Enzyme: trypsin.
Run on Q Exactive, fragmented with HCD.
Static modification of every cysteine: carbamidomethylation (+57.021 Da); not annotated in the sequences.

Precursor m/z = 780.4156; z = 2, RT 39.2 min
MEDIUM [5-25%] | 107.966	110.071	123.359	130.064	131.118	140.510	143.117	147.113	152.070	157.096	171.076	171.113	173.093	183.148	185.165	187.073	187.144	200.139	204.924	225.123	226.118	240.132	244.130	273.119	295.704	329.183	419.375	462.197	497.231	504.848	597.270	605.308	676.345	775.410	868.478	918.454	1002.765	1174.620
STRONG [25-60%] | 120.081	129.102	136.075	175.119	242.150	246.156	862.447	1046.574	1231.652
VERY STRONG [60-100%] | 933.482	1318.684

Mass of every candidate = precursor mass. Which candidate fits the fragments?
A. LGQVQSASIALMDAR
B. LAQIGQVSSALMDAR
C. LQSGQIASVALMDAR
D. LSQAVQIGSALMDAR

The answer is LQSGQIASVALMDAR, option C. Matches among the b and y ions: 5 for A, 4 for B, 13 for C and 7 for D.

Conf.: 0.99
Ions assigned: int. VA-28 143.12; int. VA 171.11; y1 175.12; int. DA 187.07; b2-17 225.12; b2 242.15; y2 246.16; int. QSG 273.12; b3 329.18; b5-17 497.23; y5 605.31; y6 676.35; y7 775.41; y8 862.45; y9 933.48; y10 1046.57; y11 1174.62; y12 1231.65; y13 1318.68